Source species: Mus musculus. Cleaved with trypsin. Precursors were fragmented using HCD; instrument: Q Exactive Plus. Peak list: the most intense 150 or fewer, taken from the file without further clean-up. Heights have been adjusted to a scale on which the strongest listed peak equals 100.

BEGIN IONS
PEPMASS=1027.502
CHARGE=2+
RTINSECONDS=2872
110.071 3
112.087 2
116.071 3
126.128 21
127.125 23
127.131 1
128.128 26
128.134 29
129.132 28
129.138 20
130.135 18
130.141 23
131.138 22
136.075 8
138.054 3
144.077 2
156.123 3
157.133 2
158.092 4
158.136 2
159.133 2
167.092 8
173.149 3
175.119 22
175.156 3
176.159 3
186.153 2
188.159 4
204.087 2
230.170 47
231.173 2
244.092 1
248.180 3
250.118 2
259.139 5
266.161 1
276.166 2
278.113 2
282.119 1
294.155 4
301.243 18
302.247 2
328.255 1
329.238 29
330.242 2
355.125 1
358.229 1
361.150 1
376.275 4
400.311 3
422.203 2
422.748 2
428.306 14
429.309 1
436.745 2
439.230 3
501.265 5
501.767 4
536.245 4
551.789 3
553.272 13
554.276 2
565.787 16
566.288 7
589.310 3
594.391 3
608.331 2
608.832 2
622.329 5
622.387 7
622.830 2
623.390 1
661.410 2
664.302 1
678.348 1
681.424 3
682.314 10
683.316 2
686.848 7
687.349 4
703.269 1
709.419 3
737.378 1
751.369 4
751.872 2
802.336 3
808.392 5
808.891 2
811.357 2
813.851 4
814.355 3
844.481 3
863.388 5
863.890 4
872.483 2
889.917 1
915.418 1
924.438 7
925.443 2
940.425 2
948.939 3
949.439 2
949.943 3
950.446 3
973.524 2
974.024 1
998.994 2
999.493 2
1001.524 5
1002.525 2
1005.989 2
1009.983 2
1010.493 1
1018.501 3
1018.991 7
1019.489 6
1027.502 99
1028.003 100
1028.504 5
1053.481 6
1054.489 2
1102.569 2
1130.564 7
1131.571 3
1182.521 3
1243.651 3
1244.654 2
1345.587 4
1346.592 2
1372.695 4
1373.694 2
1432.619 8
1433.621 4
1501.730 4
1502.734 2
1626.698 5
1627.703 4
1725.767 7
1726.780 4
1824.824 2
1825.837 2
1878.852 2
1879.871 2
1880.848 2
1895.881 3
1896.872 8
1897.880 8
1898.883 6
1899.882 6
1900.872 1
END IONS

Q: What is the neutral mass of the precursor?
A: 2052.989 Da, which is the difference m/z − 1.00728 multiplied by 2.

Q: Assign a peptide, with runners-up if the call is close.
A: (tmt)-VVH(cam)SYEELEENYTR
Assignment confidence: fairly high, 90%
Runners-up: n/a

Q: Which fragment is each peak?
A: H immonium 110.071 | R-NH3 immonium 112.087 | reporter 126.128 | reporter 127.125 | reporter 127.131 | reporter 128.128 | reporter 128.134 | reporter 129.132 | reporter 129.138 | reporter 130.135 | reporter 130.141 | reporter 131.138 | Y immonium 136.075 | y1-NH3 158.092 | y1 175.119 | cleaved tag 230.170 | cleaved tag isotope 231.173 | int. EN 244.092 | int. NY-CO 250.118 | y2-NH3 259.139 | int. VH(cam)-CO 266.161 | y2 276.166 | int. NY 278.113 | int. H(cam)S 282.119 | int. VH(cam) 294.155 | a1 301.243 | a1 isotope 302.247 | b1 329.238 | b1 isotope 330.242 | a2 400.311 | y3-NH3 422.203 | b2 428.306 | b2 isotope 429.309 | y3 439.230 | y4-NH3 536.245 | y4 553.272 | y4 isotope 554.276 | b7^2+ 565.787 | b7^2+ isotope 566.288 | a3 594.391 | b8^2+ 622.329 | b3 622.387 | b8^2+ isotope 622.830 | b3 isotope 623.390 | y5-H2O 664.302 | a4 681.424 | y5 682.314 | y5 isotope 683.316 | b9^2+ 686.848 | b9^2+ isotope 687.349 | b4 709.419 | b10^2+ 751.369 | b10^2+ isotope 751.872 | b11^2+ 808.392 | b11^2+ isotope 808.891 | y6 811.357 | y12^2+ 813.851 | y12^2+ isotope 814.355 | a5 844.481 | y13^2+ 863.388 | y13^2+ isotope 863.890 | b5 872.483 | b12^2+ 889.917 | y7 924.438 | y7 isotope 925.443 | a6 973.524 | b6 1001.524 | b6 isotope 1002.525 | p-H2O^2+ 1018.501 | p-NH3^2+ 1018.991 | p-NH3^2+ isotope 1019.489 | p^2+ 1027.502 | p^2+ isotope 1028.003 | p^2+ 2nd isotope 1028.504 | y8 1053.481 | y8 isotope 1054.489 | a7 1102.569 | b7 1130.564 | b7 isotope 1131.571 | y9 1182.521 | b8 1243.651 | b8 isotope 1244.654 | y10 1345.587 | y10 isotope 1346.592 | b9 1372.695 | b9 isotope 1373.694 | y11 1432.619 | y11 isotope 1433.621 | b10 1501.730 | b10 isotope 1502.734 | y12 1626.698 | y12 isotope 1627.703 | y13 1725.767 | y13 isotope 1726.780 | b13 1879.871

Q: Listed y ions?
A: y1, y2, y3, y4, y5, y6, y7, y8, y9, y10, y11, y12 and y13.

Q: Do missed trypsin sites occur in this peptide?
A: The peptide contains none.

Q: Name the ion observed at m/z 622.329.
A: The signal at m/z 622.329 corresponds to b8^2+, namely the first 8 residues (VVHSYEEL), charge 2+.

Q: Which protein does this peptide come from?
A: Pyruvate carboxylase, mitochondrial (Pc, Q05920), residues 206 to 219; it is shared, with other genes numbering 1.